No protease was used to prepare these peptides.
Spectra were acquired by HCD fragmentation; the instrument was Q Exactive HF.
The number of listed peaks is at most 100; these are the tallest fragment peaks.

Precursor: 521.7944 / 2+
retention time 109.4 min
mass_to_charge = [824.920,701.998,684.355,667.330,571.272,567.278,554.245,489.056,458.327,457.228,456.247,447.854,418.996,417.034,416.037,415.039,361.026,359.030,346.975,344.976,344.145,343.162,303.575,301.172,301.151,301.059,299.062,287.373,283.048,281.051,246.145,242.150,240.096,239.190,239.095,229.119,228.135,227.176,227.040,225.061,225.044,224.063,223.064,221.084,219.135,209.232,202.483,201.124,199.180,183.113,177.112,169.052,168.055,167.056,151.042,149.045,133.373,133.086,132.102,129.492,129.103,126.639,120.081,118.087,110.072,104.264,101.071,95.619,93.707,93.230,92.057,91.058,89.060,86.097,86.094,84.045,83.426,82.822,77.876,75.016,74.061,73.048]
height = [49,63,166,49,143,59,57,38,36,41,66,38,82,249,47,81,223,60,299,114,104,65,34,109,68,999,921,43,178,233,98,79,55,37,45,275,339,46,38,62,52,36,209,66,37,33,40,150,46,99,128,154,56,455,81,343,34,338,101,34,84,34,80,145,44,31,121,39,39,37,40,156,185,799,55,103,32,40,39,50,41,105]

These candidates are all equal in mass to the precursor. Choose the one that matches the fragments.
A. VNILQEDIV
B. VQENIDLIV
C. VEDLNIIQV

C
For the b and y ions, the match counts are 1 for A, 2 for B and 7 for C.

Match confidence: high
Fragment matches: 118.087 y1, 246.145 y2, 229.119 b2, 344.145 b3, 457.228 b4, 571.272 b5, 684.355 b6, 228.135 y2-H2O, 554.245 b5-NH3, 667.330 b6-NH3, 201.124 a2, 84.045 immonium E-H2O, 86.097 immonium L/I, 101.071 immonium Q